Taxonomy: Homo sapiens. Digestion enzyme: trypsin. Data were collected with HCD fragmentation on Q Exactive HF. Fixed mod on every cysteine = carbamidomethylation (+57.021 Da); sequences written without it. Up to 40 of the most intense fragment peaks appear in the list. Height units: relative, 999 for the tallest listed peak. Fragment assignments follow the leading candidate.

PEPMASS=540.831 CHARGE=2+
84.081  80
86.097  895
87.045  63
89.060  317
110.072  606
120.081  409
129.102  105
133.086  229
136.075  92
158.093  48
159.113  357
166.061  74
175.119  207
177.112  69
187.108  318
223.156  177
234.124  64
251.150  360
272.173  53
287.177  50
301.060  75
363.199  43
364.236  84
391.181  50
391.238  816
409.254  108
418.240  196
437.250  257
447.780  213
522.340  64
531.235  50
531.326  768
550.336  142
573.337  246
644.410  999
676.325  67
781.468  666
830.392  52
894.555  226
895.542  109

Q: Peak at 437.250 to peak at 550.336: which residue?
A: The distance between the peaks is 113.086, which fits the residue mass of leucine or isoleucine (L/I), 113.084.

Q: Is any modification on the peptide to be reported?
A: The answer is no.

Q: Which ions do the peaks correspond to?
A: y6 = 644.41, immonium L/I = 86.10, y7^2+ = 391.24, y5 = 531.33, y7 = 781.47, immonium H = 110.07, IH internal = 251.15, a2 = 159.11, b2 = 187.11, b4 = 437.25, y8 = 894.56, y8^2+ = 447.78, y1 = 175.12, y4 = 418.24, IH-28 internal = 223.16, b5 = 550.34, b8-18^2+ = 409.25, IHL internal = 364.24, a5 = 522.34, y1-17 = 158.09

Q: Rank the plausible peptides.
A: SVIHLITAAR, probability 0.99

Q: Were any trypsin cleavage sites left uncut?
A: None.